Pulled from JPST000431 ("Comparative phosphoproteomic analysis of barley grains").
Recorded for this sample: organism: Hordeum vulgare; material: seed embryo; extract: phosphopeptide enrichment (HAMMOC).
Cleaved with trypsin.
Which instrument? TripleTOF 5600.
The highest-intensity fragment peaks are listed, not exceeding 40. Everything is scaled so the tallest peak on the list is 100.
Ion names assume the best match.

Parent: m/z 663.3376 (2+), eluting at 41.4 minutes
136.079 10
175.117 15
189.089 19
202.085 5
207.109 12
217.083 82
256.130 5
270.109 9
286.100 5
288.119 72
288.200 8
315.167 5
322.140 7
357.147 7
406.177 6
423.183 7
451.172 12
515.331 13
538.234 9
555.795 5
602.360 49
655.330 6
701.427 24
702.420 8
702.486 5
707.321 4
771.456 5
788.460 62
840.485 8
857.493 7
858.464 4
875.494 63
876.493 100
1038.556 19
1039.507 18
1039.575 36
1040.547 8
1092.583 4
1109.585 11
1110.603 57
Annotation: [(175.117, "y1+ +R"), (288.200, "y2+ +L"), (515.331, "y4+ +NL"), (602.360, "y5+ +S"), (701.427, "y6+ +V"), (788.460, "y7+ +S"), (875.494, "y8+ +S"), (1038.556, "y9+ +Y"), (1109.585, "y10+ +A"), (217.083, "b2+ +SE"), (288.119, "b3+ +A"), (857.493, "y8-H2O+"), (858.464, "y8-NH3+"), (1092.583, "y10-NH3+"), (270.109, "b3-H2O+"), (189.089, "a2+"), (315.167, "SNL internal"), (322.140, "AYS internal")]
Assignment: SEAYSSVSNLLR (secure, 99%)
Intensity explained: 58%; Bonds covered: 9 of 11; Measured neutral mass: 1324.661 Da; Stretches of unproven order: S1-E2, N9-L10